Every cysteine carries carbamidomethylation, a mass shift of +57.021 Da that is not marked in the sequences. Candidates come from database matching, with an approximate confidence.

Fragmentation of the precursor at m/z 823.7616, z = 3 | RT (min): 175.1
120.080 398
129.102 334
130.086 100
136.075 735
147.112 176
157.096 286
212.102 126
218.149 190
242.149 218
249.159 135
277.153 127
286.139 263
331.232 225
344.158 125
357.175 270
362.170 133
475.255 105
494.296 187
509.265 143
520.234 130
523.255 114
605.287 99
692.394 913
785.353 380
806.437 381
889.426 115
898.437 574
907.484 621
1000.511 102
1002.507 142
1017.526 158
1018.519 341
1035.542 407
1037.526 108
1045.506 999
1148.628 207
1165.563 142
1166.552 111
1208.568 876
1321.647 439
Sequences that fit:
#1 [+43.0058]-LEAYQHLFYLLQTNPTYLAK | near certain, 99%
Calculated mass: 2468.2740 Da
Explained intensity: 93%
Bond coverage: 17 of 19
Neutral mass: 2468.263 Da
Order taken from the database: Q5-H6, P15-T16
Ions assigned:
120.080 398 immonium F
129.102 334 a1
130.086 100 y1-17
136.075 735 immonium Y
147.112 176 y1
157.096 286 b1
212.102 126 internal-NP
218.149 190 y2
242.149 218 internal-LQ
249.159 135 internal-YL-28
277.153 127 internal-YL
286.139 263 b2
331.232 225 y3
344.158 125 internal-QTN
357.175 270 b3
362.170 133 internal-PTY
475.255 105 internal-PTYL
494.296 187 y4
509.265 143 y9-18^2
520.234 130 b4
523.255 114 b8^2
605.287 99 none
692.394 913 y6
785.353 380 b6
806.437 381 y7
889.426 115 none
898.437 574 b7
907.484 621 y8
1000.511 102 none
1002.507 142 none
1017.526 158 y9-18
1018.519 341 y9-17
1035.542 407 y9
1037.526 108 none
1045.506 999 b8
1148.628 207 y10
1165.563 142 none
1166.552 111 none
1208.568 876 b9
1321.647 439 b10

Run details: Sample organism: Homo sapiens. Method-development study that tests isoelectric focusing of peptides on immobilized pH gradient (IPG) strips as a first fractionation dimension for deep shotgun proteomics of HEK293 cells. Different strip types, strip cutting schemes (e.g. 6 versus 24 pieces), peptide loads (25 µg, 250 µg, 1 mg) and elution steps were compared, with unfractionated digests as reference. Recorded for this sample: run type: fraction series; strain: HEK293; material: cells; dose: 1 mg peptide; fraction: 03. Enzyme used for proteolysis: trypsin. Fragmentation: HCD.